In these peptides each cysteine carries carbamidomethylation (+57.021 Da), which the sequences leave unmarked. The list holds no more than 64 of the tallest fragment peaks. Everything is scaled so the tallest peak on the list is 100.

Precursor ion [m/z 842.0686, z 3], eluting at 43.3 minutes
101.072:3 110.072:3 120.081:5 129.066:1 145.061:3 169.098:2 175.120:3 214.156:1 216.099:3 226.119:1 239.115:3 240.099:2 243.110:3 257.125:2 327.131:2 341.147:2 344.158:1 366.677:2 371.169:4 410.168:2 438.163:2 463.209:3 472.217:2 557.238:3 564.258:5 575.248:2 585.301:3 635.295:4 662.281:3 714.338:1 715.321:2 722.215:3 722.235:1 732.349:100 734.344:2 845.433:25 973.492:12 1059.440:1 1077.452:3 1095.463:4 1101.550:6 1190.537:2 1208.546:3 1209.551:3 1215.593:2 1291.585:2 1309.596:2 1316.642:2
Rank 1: FSN[+0.9840]GPASSTSSALTNQQLPATCGAR
Confidence: 99%
Other contenders: nothing close
Modified residues: deamidation on N3
Mass error: +7.1 ppm
Intensity explained: 89%
Bonds covered: 13 of 24
From protein: Protein CBFA2T2 (CBFA2T2, O43439)
Protein positions: 90-114
Organism: Homo sapiens
Measured neutral mass: 2523.184 Da
Stretches of unproven order: F1-A6, S8-A12, C22-A24
Fragment assignments:
101.072 3 imm(Q)
110.072 3 unassigned
120.081 5 imm(F)
129.066 1 int(GA)
145.061 3 unassigned
169.098 2 int(PA)
175.120 3 y(1)+
214.156 1 unassigned
216.099 3 int(TN)
226.119 1 int(GPA)
239.115 3 unassigned
240.099 2 unassigned
243.110 3 int(NQ)
257.125 2 int(QQ)
327.131 2 unassigned
341.147 2 int(N[+0.9840]GPA)
344.158 1 int(TNQ)
366.677 2 y(7)++
371.169 4 int(NQQ)
410.168 2 unassigned
438.163 2 unassigned
463.209 3 y(4)+
472.217 2 int(TNQQ)
557.238 3 b(6)-H2O+
564.258 5 y(5)+
575.248 2 b(6)+
585.301 3 unassigned
635.295 4 y(6)+
662.281 3 b(7)+
714.338 1 y(7)-H2O+
715.321 2 y(7)-NH3+
722.215 3 unassigned
722.235 1 unassigned
732.349 100 y(7)+
734.344 2 unassigned
845.433 25 y(8)+
973.492 12 y(9)+
1059.440 1 unassigned
1077.452 3 b(12)-H2O+
1095.463 4 b(12)+
1101.550 6 y(10)+
1190.537 2 b(13)-H2O+
1208.546 3 b(13)+
1209.551 3 b(13)+ isotope
1215.593 2 y(11)+
1291.585 2 b(14)-H2O+
1309.596 2 b(14)+
1316.642 2 y(12)+

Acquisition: The sample analysed here came from Homo sapiens. Conditions of this sample: strain: U2OS; material: cells; method: Q Exactive HF; fraction: F3. Digestion of the proteins employed trypsin. Dissociation method: HCD.